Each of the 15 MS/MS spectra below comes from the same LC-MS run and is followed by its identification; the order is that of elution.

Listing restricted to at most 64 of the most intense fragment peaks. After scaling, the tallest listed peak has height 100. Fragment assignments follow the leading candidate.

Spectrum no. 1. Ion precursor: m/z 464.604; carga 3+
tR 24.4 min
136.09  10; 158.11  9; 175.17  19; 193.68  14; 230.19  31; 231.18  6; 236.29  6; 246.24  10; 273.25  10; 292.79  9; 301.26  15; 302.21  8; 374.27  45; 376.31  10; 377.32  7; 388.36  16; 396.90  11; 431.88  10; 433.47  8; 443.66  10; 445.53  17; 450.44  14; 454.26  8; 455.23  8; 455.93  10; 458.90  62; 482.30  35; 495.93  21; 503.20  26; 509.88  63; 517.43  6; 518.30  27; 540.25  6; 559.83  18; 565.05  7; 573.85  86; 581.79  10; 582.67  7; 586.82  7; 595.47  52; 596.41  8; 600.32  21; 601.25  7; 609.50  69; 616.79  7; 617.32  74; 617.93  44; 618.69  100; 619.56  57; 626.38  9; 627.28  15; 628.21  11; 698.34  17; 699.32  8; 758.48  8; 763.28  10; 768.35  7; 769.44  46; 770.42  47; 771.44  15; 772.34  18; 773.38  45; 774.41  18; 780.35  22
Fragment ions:
  175.17 y1 +R
  246.24 y2 +A
  374.27 y3 +Q
  503.20 y4 +E
  617.32 y5 +N
  780.35 y6 +Y
  193.68 b1²⁺ +[TMT6plex]-R
  388.36 b4²⁺ +IIY
  445.53 b5²⁺ +N
  509.88 b6²⁺ +E
  573.85 b7²⁺ +Q
  609.50 b8²⁺ +A
  158.11 y1-NH3
  482.30 b2-NH3
  595.47 b3-NH3
  758.48 b4-NH3
  600.32 y5-NH3 or b8-H2O²⁺
  458.90 prec-H2O³⁺
  136.09 immonium Y
  596.41 b3-NH3 iso1
Peptide: [TMT6plex]-RIIYNEQAR, 99%
Modifications: a TMT 6/10/11-plex tag on the N-terminus
Cleavages seen: 7 of 8
Precursor neutral mass: 1390.790 Da

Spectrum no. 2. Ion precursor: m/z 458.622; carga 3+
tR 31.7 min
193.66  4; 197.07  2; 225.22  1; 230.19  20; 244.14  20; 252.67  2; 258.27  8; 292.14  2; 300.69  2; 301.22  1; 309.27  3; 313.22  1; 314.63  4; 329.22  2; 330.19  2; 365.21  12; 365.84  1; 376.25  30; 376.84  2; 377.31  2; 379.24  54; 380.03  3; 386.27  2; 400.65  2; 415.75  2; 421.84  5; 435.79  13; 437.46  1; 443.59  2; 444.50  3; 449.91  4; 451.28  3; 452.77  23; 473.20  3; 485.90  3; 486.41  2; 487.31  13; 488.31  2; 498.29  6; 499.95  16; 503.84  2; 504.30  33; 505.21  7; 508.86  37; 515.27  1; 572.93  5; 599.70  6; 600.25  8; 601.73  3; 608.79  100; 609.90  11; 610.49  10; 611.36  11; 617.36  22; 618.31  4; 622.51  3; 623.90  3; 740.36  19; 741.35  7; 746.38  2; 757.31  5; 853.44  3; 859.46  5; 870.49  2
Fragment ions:
  376.25 y1 +K[TMT6plex]
  504.30 y2 +Q
  617.36 y3 +I
  309.27 y3²⁺
  746.38 y4 +E
  859.46 y5 +I
  193.66 b1²⁺ +[TMT6plex]-R
  258.27 b2²⁺ +E
  757.31 b4 +IE
  379.24 b4²⁺
  870.49 b5 +I
  435.79 b5²⁺
  499.95 b6²⁺ +Q
  498.29 b2-NH3
  610.49 b3-H2O
  611.36 b3-NH3
  740.36 b4-NH3
  365.21 y4-NH3²⁺ or y4-H2O²⁺
  487.31 a2 or y2-NH3
  600.25 a3 or y3-NH3
  452.77 prec-H2O³⁺
  505.21 y2 iso1
  618.31 y3 iso1
  741.35 b4-NH3 iso1
Peptide: [TMT6plex]-REIEIQK[TMT6plex], 99%
Modifications: a TMT 6/10/11-plex tag on the N-terminus and a TMT 6/10/11-plex tag on K7
Cleavages seen: 6 of 6
Precursor neutral mass: 1372.844 Da

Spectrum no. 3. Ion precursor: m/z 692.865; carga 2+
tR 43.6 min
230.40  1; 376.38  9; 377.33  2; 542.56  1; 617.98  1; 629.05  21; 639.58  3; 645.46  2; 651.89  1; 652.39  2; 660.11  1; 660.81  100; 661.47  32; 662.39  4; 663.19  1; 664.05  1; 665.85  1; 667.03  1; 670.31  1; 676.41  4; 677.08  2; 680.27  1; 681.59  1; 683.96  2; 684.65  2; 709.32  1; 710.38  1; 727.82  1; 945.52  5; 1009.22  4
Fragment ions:
  376.38 y1 +K[TMT6plex]
  676.41 b4
  683.96 prec-H2O²⁺
Peptide: [TMT6plex]-M[Oxidation]IADAM[Oxidation]DK[TMT6plex], 90%
Modifications: a TMT 6/10/11-plex tag on the N-terminus, oxidation on M1, oxidation on M6 and a TMT 6/10/11-plex tag on K8
Cleavages seen: 2 of 7
Precursor neutral mass: 1383.715 Da

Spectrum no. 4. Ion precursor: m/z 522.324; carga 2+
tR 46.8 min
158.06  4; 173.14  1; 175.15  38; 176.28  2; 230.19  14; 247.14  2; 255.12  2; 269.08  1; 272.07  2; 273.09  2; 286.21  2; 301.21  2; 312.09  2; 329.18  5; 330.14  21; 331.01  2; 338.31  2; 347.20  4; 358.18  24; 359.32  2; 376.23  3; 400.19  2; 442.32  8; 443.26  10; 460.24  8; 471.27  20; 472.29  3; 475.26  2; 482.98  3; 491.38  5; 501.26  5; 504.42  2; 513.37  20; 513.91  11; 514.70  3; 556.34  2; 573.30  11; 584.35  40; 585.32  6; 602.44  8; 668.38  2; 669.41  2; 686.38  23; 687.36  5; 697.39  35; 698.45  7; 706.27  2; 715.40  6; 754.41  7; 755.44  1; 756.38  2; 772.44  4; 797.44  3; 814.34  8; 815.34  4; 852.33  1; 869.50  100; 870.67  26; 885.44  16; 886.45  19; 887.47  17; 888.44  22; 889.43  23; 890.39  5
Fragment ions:
  175.15 y1 +R
  347.20 y3 +GD
  460.24 y4 +I
  573.30 y5 +I
  686.38 y6 +L
  358.18 b1 +[TMT6plex]-Q
  471.27 b2 +L
  584.35 b3 +I
  697.39 b4 +I
  754.41 b5 +G
  869.50 b6 +D
  158.06 y1-NH3
  272.07 y2-H2O
  273.09 y2-NH3
  329.18 y3-H2O
  442.32 y4-H2O
  443.26 a2
  330.14 y3-NH3 or a1
  513.37 prec-H2O²⁺
  359.32 b1 iso1
  472.29 b2 iso1
  585.32 b3 iso1
  687.36 y6 iso1
  698.45 b4 iso1
  755.44 b5 iso1
  870.67 b6 iso1
Peptide: [TMT6plex]-QLIIGDR, 99%
Modifications: a TMT 6/10/11-plex tag on the N-terminus
Cleavages seen: 6 of 6
Precursor neutral mass: 1042.633 Da

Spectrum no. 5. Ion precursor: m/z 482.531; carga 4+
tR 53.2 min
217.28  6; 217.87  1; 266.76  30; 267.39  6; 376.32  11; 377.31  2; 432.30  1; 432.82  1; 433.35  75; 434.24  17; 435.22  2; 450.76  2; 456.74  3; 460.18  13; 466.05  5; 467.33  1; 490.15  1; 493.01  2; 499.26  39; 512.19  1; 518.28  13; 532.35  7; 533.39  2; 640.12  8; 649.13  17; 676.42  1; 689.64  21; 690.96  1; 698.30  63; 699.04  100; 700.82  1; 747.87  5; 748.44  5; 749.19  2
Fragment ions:
  376.32 y1 +K[TMT6plex]
  433.35 y2 +G
  217.28 y2²⁺
  532.35 y3 +V
  266.76 y3²⁺
  649.13 b11²⁺
  698.30 b12²⁺ +V
  747.87 b13²⁺ +V
  640.12 b11-H2O²⁺
  689.64 b12-H2O²⁺
  377.31 y1 iso1
  434.24 y2 iso1
  533.39 y3 iso1
Peptide: [TMT6plex]-LSGGDQLHTGTVVGK[TMT6plex], 90%
Modifications: a TMT 6/10/11-plex tag on the N-terminus and a TMT 6/10/11-plex tag on K15
Cleavages seen: 4 of 14
Precursor neutral mass: 1926.095 Da

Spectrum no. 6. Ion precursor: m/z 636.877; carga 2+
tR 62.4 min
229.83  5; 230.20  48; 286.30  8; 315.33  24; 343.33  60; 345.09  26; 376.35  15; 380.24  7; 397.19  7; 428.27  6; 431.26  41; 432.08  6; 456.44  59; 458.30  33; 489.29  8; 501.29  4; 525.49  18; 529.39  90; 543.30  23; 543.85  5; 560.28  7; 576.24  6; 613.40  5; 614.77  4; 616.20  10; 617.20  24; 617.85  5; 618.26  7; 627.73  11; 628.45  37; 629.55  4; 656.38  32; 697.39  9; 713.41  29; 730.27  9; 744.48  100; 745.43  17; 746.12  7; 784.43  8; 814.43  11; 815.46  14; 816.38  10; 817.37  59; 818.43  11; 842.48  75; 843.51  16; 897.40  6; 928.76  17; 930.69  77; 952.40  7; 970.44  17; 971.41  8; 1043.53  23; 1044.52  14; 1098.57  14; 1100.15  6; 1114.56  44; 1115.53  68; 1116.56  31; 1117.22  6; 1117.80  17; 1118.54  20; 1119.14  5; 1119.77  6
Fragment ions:
  431.26 y3 +QQR
  560.28 y4 +E
  617.20 y5 +G
  730.27 y6 +L
  817.37 y7 +S
  343.33 b1 +[TMT6plex]-L
  456.44 b2 +L
  543.30 b3 +S
  656.38 b4 +L
  713.41 b5 +G
  842.48 b6 +E
  970.44 b7 +Q
  1098.57 b8 +Q
  952.40 b7-H2O
  315.33 a1
  428.27 a2
  627.73 prec-H2O²⁺
  432.08 y3 iso1
  818.43 y7 iso1
  843.51 b6 iso1
  971.41 b7 iso1
Peptide: [TMT6plex]-LLSLGEQQR, 99%
Modifications: a TMT 6/10/11-plex tag on the N-terminus
Cleavages seen: 8 of 8
Precursor neutral mass: 1271.739 Da

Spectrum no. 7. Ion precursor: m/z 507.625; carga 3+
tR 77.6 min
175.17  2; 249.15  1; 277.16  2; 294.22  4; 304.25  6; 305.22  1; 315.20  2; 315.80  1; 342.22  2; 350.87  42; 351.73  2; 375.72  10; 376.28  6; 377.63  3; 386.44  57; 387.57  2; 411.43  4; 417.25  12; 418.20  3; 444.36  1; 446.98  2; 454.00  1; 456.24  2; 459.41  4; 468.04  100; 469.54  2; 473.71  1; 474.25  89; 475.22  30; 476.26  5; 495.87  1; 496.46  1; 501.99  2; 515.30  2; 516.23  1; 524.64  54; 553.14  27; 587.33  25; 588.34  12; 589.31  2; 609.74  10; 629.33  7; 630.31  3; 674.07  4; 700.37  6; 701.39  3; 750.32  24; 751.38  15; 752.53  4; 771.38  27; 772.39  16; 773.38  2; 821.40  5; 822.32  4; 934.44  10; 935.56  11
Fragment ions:
  304.25 y2 +ER
  417.25 y3 +I
  474.25 y4 +G
  587.33 y5 +L
  294.22 y5²⁺
  750.32 y6 +Y
  375.72 y6²⁺
  821.40 y7 +A
  411.43 y7²⁺
  629.33 b4
  700.37 b5 +A
  350.87 b5²⁺
  771.38 b6 +A
  386.44 b6²⁺
  934.44 b7 +Y
  468.04 b7²⁺
  524.64 b8²⁺ +L
  553.14 b9²⁺ +G
  609.74 b10²⁺ +I
  674.07 b11²⁺ +E
  418.20 y3 iso1
  475.22 y4 iso1
  588.34 y5 iso1
  630.31 b4 iso1
  701.39 b5 iso1
  772.39 b6 iso1
Peptide: [TMT6plex]-TLANAAYLGIER, 99%
Modifications: a TMT 6/10/11-plex tag on the N-terminus
Cleavages seen: 8 of 11
Precursor neutral mass: 1519.853 Da

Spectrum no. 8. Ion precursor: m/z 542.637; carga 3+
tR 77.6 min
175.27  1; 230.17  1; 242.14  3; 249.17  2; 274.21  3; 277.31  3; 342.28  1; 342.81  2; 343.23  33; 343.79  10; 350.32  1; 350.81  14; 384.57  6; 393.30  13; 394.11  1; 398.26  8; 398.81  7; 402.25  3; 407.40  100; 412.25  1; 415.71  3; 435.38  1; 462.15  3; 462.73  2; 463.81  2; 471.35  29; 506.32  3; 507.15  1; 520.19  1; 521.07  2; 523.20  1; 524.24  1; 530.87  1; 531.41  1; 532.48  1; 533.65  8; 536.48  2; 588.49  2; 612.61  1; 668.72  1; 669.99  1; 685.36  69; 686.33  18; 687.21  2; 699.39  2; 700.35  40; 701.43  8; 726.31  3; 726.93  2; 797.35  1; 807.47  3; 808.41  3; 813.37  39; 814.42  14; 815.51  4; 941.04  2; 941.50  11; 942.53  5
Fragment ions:
  274.21 y2 +VR
  402.25 y3 +Q
  685.36 y5 +PW
  813.37 y6 +Q
  700.35 b4
  350.81 b4²⁺
  941.50 b6 +IQ
  726.31 b10²⁺
  343.23 b1 or y5²⁺
  407.40 b5²⁺ or y6²⁺
  471.35 b2 or b6²⁺
  686.33 y5 iso1
  701.43 b4 iso1
  814.42 y6 iso1
  942.53 b6 iso1
Peptide: [TMT6plex]-LQNDIQPWQVR, 99%
Modifications: a TMT 6/10/11-plex tag on the N-terminus
Cleavages seen: 6 of 10
Precursor neutral mass: 1624.889 Da

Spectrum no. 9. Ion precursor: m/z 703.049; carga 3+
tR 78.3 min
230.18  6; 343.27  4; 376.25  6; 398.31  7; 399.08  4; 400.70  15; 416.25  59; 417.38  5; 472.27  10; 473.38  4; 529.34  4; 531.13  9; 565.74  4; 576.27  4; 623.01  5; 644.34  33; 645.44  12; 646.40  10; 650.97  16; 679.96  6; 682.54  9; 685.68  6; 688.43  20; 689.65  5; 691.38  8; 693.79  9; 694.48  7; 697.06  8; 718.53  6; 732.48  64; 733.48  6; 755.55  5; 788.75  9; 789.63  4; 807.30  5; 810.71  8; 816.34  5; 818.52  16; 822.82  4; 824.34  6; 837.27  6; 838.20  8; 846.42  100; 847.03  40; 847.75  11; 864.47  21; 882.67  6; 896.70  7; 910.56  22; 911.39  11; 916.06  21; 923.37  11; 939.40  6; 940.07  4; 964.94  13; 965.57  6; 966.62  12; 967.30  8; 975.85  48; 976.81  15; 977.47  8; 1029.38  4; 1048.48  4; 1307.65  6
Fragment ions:
  416.25 y3 +QLR
  807.30 y6 +YID
  864.47 y7 +G
  977.47 y8 +L
  1307.65 y11 +QTT
  818.52 y14²⁺ +GDR
  343.27 b1 +[TMT6plex]-L
  472.27 b2 +E
  529.34 b3 +G
  400.70 b5²⁺ +DR
  565.74 b8²⁺ +QTT
  650.97 b10²⁺ +LG
  788.75 b12²⁺ +YI
  846.42 b13²⁺ +D
  967.30 b15²⁺ +QL
  398.31 y3-H2O
  644.34 y5 or b4
  732.48 y12²⁺ or b11²⁺
  910.56 b14²⁺ or b6-H2O
  417.38 y3 iso1
  473.38 b2 iso1
Peptide: [TMT6plex]-LEGDRQTTLGYIDQLR, 99%
Modifications: a TMT 6/10/11-plex tag on the N-terminus
Cleavages seen: 10 of 15
Precursor neutral mass: 2106.125 Da

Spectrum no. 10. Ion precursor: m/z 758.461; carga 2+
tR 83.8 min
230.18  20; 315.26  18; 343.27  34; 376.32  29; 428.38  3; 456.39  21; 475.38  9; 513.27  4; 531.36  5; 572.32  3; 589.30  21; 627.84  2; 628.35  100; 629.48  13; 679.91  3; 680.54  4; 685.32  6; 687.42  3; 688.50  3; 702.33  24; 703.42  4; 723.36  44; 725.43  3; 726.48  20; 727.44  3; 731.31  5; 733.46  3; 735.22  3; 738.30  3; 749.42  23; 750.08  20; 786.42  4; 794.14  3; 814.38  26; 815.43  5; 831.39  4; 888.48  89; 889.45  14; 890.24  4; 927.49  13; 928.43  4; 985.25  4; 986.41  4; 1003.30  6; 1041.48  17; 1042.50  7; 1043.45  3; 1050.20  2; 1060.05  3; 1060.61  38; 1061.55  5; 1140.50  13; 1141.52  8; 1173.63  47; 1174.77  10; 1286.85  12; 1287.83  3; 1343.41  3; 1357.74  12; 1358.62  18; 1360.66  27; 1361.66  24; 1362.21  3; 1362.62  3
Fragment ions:
  376.32 y1 +K[TMT6plex]
  475.38 y2 +V
  589.30 y3 +N
  702.33 y4 +I
  831.39 y5 +E
  888.48 y6 +G
  1060.61 y8 +GD
  1173.63 y9 +L
  343.27 b1 +[TMT6plex]-I
  456.39 b2 +L
  513.27 b3 +G
  628.35 b4 +D
  814.38 b6 +GE
  927.49 b7 +I
  1041.48 b8 +N
  1140.50 b9 +V
  572.32 y3-NH3
  986.41 y7-NH3
  315.26 a1
  428.38 a2
  786.42 a6
  749.42 prec-H2O²⁺
  629.48 b4 iso1
  703.42 y4 iso1
  815.43 b6 iso1
  889.45 y6 iso1
  928.43 b7 iso1
  1061.55 y8 iso1
  1141.52 b9 iso1
  1174.77 y9 iso1
Peptide: [TMT6plex]-ILGDGEINVK[TMT6plex], 99%
Modifications: a TMT 6/10/11-plex tag on the N-terminus and a TMT 6/10/11-plex tag on K10
Cleavages seen: 9 of 9
Precursor neutral mass: 1514.907 Da

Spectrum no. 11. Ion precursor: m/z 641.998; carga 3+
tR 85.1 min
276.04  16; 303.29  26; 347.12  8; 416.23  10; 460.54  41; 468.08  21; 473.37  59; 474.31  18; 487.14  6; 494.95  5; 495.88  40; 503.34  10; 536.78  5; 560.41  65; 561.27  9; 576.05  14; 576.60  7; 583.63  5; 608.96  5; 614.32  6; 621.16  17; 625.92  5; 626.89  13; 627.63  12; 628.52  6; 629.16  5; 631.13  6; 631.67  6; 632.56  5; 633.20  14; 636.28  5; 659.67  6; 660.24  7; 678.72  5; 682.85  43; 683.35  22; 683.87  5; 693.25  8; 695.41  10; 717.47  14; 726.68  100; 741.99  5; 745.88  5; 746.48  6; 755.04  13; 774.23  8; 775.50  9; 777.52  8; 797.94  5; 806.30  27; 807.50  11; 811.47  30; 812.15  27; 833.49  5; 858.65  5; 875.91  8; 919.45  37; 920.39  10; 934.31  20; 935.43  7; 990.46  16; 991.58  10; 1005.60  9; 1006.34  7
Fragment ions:
  303.29 y2 +QR
  473.37 y4 +GI
  560.41 y5 +S
  774.23 y7 +DV
  934.31 y8 +C[Carbamidomethyl]
  468.08 y8²⁺
  1005.60 y9 +A
  503.34 y9²⁺
  693.25 b4
  806.30 b5 +L
  919.45 b6 +L
  990.46 b7 +A
  495.88 b7²⁺
  576.05 b8²⁺ +C[Carbamidomethyl]
  633.20 b9²⁺ +D
  682.85 b10²⁺ +V
  726.68 b11²⁺ +S
  811.47 b13²⁺ +GI
  875.91 b14²⁺ +Q
  717.47 b11-H2O²⁺
  416.23 y3 or b2
  755.04 y13²⁺ or b12²⁺
  474.31 y4 iso1
  561.27 y5 iso1
  807.50 b5 iso1
  920.39 b6 iso1
  935.43 y8 iso1
  991.58 b7 iso1
Peptide: [TMT6plex]-ADNYLLAC[Carbamidomethyl]DVSGIQR, 99%
Modifications: a TMT 6/10/11-plex tag on the N-terminus and carbamidomethylation on C8
Cleavages seen: 10 of 14
Precursor neutral mass: 1922.972 Da

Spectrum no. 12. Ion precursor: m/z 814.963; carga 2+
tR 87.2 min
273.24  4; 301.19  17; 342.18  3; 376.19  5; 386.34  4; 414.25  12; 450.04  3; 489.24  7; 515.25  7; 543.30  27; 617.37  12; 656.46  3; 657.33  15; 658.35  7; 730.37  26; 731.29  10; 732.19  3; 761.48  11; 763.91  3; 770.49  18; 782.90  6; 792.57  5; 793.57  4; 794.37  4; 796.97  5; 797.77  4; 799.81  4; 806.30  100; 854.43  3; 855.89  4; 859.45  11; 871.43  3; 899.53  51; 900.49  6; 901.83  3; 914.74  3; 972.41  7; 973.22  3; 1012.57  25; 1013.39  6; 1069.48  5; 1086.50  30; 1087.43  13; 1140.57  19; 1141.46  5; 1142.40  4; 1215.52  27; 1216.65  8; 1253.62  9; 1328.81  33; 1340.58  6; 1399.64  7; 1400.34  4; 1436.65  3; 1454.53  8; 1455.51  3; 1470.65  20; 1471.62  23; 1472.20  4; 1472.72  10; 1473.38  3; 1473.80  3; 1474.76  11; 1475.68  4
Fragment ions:
  376.19 y3 +SNR
  489.24 y4 +L
  617.37 y5 +Q
  730.37 y6 +L
  859.45 y7 +E
  972.41 y8 +L
  1086.50 y9 +N
  1215.52 y10 +E
  1328.81 y11 +I
  301.19 b1 +[TMT6plex]-A
  414.25 b2 +I
  543.30 b3 +E
  657.33 b4 +N
  770.49 b5 +L
  899.53 b6 +E
  1012.57 b7 +L
  1140.57 b8 +Q
  1253.62 b9 +L
  1340.58 b10 +S
  1069.48 y9-NH3
  273.24 a1
  386.34 a2
  515.25 a3
  871.43 a6
  806.30 prec-H2O²⁺
  658.35 b4 iso1
  731.29 y6 iso1
  900.49 b6 iso1
  973.22 y8 iso1
  1013.39 b7 iso1
  1087.43 y9 iso1
  1141.46 b8 iso1
  1216.65 y10 iso1
Peptide: [TMT6plex]-AIENLELQLSNR, 99%
Modifications: a TMT 6/10/11-plex tag on the N-terminus
Cleavages seen: 10 of 11
Precursor neutral mass: 1627.911 Da

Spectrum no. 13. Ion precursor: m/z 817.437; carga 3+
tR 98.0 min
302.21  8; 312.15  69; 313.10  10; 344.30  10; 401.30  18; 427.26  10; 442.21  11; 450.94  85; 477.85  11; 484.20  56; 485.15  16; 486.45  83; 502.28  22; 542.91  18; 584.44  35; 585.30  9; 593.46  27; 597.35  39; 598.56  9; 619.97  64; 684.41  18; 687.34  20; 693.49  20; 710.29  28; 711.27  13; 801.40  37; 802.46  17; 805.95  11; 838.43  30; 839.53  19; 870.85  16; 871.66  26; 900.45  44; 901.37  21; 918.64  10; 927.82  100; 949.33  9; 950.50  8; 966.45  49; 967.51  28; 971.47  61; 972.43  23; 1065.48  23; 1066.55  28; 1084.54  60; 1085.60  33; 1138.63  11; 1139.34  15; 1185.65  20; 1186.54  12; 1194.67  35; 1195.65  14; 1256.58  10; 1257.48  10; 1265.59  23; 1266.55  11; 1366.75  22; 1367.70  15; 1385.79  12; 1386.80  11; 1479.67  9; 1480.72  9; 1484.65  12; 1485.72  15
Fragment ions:
  312.15 y2 +HR
  427.26 y3 +D
  484.20 y4 +G
  597.35 y5 +L
  710.29 y6 +L
  838.43 y7 +Q
  966.45 y8 +Q
  1065.48 y9 +V
  1194.67 y10 +E
  1265.59 y11 +A
  1366.75 y12 +T
  1479.67 y13 +L
  502.28 b3 +[TMT6plex]-NSA
  687.34 b5 +GQ
  801.40 b6 +N
  401.30 b6²⁺
  900.45 b7 +V
  971.47 b8 +A
  486.45 b8²⁺
  1084.54 b9 +L
  542.91 b9²⁺
  1185.65 b10 +T
  593.46 b10²⁺
  1256.58 b11 +A
  1385.79 b12 +E
  693.49 b12²⁺
  1484.65 b13 +V
  870.85 b15²⁺ +QQ
  927.82 b16²⁺ +L
  1138.63 b20²⁺
  1066.55 b9-H2O
  584.44 b10-H2O²⁺
  619.97 b11-H2O²⁺
  918.64 b16-H2O²⁺
  344.30 b1 or b5²⁺
  485.15 y4 iso1
  711.27 y6 iso1
  802.46 b6 iso1
  839.53 y7 iso1
  901.37 b7 iso1
  967.51 y8 iso1
  972.43 b8 iso1
  1085.60 b9 iso1
  1186.54 b10 iso1
  1195.65 y10 iso1
  1266.55 y11 iso1
  1386.80 b12 iso1
  1480.72 y13 iso1
Peptide: [TMT6plex]-NSAGQNVALTAEVQQLLGDHR, 99%
Modifications: a TMT 6/10/11-plex tag on the N-terminus
Cleavages seen: 17 of 20
Precursor neutral mass: 2449.289 Da

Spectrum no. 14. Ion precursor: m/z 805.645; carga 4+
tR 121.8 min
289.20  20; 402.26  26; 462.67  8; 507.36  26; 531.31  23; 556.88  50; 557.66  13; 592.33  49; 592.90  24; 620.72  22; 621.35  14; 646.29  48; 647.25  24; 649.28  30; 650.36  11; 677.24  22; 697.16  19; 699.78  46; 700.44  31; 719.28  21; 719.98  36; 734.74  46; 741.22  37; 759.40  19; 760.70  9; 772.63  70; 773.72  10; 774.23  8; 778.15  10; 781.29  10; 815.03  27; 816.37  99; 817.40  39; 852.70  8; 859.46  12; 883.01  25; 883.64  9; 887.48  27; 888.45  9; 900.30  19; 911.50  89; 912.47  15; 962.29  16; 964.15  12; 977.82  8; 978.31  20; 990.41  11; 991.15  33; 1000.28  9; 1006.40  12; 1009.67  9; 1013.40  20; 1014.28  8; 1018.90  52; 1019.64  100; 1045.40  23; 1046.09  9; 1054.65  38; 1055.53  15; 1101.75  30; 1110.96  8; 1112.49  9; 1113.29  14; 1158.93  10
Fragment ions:
  289.20 y2 +NR
  402.26 y3 +I
  531.31 y4 +E
  646.29 y5 +D
  759.40 y6 +L
  816.37 y7 +G
  887.48 y8 +A
  883.01 y15²⁺
  911.50 y16²⁺ +G
  962.29 y17²⁺ +T
  990.41 y18²⁺ +G
  1018.90 y19²⁺ +G
  1054.65 y20²⁺ +A
  900.30 b5
  1013.40 b6 +L
  1112.49 b7 +V
  1110.96 b18²⁺
  1101.75 b18-H2O²⁺
  647.25 y5 iso1
  817.40 y7 iso1
  888.45 y8 iso1
  1014.28 b6 iso1
Peptide: [TMT6plex]-M[Oxidation]VTYC[Carbamidomethyl]LVAGGTGPM[Oxidation]DEYLLAGLDEINR, 99%
Modifications: a TMT 6/10/11-plex tag on the N-terminus, oxidation on M1, carbamidomethylation on C5 and oxidation on M14
Cleavages seen: 16 of 26
Precursor neutral mass: 3218.551 Da

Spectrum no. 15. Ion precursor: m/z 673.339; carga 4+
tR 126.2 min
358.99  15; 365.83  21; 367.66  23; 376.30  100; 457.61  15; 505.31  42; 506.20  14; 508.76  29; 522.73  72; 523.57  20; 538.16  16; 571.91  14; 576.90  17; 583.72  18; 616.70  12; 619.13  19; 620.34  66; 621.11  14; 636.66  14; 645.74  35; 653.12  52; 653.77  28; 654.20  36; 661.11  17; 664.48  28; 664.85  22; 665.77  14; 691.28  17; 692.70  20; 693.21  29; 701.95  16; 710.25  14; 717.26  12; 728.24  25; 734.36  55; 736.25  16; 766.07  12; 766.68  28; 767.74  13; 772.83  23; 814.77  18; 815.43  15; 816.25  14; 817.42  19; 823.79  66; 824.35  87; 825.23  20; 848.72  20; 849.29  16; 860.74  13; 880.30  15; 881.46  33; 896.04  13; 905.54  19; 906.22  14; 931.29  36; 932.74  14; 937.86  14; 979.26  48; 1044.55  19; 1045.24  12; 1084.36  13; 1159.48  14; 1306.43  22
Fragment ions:
  376.30 y1 +K[TMT6plex]
  505.31 y2 +E
  620.34 y3 +D
  734.36 y4 +N
  367.66 y4²⁺
  881.46 y5 +F
  692.70 y9²⁺
  766.68 y10²⁺ +F
  824.35 y11²⁺ +D
  880.30 y12²⁺ +I
  1045.24 y15²⁺ +QSN
  817.42 b6
  1044.55 b8 +NI
  522.73 b8²⁺
  1159.48 b9 +D
  653.77 b10²⁺ +F
  905.54 b14²⁺
  979.26 b15²⁺ +F
  506.20 y2 iso1
Peptide: [TMT6plex]-SIGDQSNIDFFQDLFNDEK[TMT6plex], 99%
Modifications: a TMT 6/10/11-plex tag on the N-terminus and a TMT 6/10/11-plex tag on K19
Cleavages seen: 11 of 18
Precursor neutral mass: 2689.327 Da

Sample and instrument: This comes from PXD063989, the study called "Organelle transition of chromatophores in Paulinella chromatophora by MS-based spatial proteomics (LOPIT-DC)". The sample is from Paulinella chromatophora. Spatial proteomics (LOPIT-DC) of the amoeba Paulinella chromatophora to map protein localisation, including the recently acquired photosynthetic chromatophore organelle. Four independent cultures were lysed and fractionated by differential ultracentrifugation into 10 fractions plus whole cell lysate, which were TMT-labelled and pooled per replicate. Experimental condition: material: cells; channels: 10 differential centrifugation fractions plus whole cell lysate. Cleaved with trypsin. MS2 spectra: CID, acquired on Orbitrap Fusion Lumos. The fragment scans are low resolution (about ±0.5 m/z).